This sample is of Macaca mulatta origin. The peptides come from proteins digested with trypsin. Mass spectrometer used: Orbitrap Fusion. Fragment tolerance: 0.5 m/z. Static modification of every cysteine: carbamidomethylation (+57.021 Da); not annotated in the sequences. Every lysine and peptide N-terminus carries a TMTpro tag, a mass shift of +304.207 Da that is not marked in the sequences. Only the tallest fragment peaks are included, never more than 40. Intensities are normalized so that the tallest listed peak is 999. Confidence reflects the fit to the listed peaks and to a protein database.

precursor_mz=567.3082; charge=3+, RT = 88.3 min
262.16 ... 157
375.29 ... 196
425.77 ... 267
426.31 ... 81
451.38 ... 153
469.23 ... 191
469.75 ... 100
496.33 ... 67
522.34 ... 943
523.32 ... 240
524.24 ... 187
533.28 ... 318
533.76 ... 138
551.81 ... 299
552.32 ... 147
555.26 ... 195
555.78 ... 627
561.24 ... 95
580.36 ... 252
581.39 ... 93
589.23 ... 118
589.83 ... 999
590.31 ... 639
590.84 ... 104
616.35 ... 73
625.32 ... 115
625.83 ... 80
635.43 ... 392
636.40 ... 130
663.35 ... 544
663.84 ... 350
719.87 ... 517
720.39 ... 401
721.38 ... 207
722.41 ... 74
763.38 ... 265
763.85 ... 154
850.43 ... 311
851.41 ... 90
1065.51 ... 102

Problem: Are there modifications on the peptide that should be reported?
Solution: No, none to report.

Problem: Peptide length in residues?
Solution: 12 residues.

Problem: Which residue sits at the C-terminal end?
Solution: It is arginine (R).

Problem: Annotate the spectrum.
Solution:
262.16 y2 +SR
375.29 y3 +I
522.34 y4 +F
635.43 y5 +I
425.77 y7^2 +SQ
555.78 y9^2 +ME
590.31 b3 +DLG
469.23 b6^2 +MES
1065.51 b7 +Q
533.76 b7^2
589.83 b8^2 +I
663.35 b9^2 +F
719.87 b10^2 +I
763.85 b11^2 +S
850.43 y7 or b5
523.32 y4 iso1
636.40 y5 iso1

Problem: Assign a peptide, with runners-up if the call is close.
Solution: DLGMESQIFISR, probability 99%

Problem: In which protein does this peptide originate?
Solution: Rab GDP dissociation inhibitor (EGK_19428, G7N1I8), residues 395 to 406; it is shared, with other genes numbering 1.

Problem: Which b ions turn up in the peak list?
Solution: b3, b6, b7, b8, b9, b10 and b11.

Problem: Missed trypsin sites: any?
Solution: None.